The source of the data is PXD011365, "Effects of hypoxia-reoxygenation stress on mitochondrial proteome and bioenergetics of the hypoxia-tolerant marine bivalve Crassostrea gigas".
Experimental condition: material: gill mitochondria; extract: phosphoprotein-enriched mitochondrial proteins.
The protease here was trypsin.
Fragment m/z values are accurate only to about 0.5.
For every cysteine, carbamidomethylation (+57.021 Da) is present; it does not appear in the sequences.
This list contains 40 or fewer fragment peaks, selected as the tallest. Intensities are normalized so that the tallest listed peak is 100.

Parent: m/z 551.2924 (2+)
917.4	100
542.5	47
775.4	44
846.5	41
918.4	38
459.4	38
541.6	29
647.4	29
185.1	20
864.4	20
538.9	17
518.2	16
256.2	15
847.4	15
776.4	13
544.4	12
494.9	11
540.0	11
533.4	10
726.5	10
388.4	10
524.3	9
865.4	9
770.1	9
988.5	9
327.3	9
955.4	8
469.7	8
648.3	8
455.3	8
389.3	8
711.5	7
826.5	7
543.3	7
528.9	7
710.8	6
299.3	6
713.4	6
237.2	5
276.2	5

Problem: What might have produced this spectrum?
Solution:
- LAAAQEEIEK, confident, 99%

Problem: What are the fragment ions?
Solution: 185.1 [b2], 256.2 [b3], 276.2 [y2], 299.3 [a4], 327.3 [b4], 388.4 [y6²⁺], 455.3 [b5], 459.4 [y8²⁺], 494.9 [y9²⁺], 518.2 [y4], 542.5 [precursor-H2O²⁺], 647.4 [y5], 648.3 [y5+i], 713.4 [b7], 775.4 [y6], 776.4 [y6+i], 826.5 [b8], 846.5 [y7], 847.4 [y7+i], 917.4 [y8], 918.4 [y8+i], 955.4 [b9], 988.5 [y9]

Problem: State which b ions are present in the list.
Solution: b2, b3, b4, b5, b7, b8 and b9.